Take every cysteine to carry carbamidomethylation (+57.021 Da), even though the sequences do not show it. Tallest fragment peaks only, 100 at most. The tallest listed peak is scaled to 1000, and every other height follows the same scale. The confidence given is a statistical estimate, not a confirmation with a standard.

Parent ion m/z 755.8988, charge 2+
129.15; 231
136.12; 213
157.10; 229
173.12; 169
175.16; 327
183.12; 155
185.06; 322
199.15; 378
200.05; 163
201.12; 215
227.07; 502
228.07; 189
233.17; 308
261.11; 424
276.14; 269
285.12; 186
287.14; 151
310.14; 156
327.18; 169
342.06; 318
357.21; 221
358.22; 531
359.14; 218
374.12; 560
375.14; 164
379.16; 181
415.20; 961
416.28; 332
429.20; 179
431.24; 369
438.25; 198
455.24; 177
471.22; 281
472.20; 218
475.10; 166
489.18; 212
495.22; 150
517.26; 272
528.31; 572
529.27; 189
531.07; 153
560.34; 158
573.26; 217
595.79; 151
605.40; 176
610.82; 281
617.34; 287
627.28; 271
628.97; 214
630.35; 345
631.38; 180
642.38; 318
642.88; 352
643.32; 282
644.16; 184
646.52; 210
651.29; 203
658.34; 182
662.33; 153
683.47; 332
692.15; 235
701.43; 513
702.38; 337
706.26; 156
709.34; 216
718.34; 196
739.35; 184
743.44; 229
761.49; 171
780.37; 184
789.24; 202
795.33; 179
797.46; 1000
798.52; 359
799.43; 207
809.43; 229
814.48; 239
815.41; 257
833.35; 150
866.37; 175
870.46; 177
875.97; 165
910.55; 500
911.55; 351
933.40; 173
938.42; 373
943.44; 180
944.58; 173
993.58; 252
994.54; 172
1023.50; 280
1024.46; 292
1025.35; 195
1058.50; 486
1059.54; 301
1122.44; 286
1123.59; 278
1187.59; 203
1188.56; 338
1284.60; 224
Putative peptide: IFQVSAFTGEGLNK (90%)
Formula: C69H107N17O21 | Mass error: +0.2 ppm | Bonds covered: 8 of 13 | From protein: Hydrogenase accessory protein HypB (Tery_0802, Q117V5) | Protein's organism: Trichodesmium erythraeum | Residues the ladder does not order: I1-Q3, S5-A6, L12-K14
Ions assigned:
ion	m/z
y3+ +LNK	374.12
y4+ +G	431.24
y5+ +E	560.34
y6+ +G	617.34
y7+ +T	718.34
y10+ +SAF	1023.50
y11+ +V	1122.44
b6+	646.52
y1-H2O+	129.15
y3-NH3+	357.21
b4-NH3+	471.22
b9-H2O+	933.40
a2+	233.17
y2+ or b2+	261.11
y3+ 13C	375.14

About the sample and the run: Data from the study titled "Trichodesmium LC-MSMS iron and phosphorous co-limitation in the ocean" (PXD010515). Sample species: Trichodesmium erythraeum IMS101. The sample: strain: IMS101. Cleavage enzyme: trypsin. Acquisition was done on Orbitrap Fusion. The fragment scans are low resolution (about ±0.5 m/z).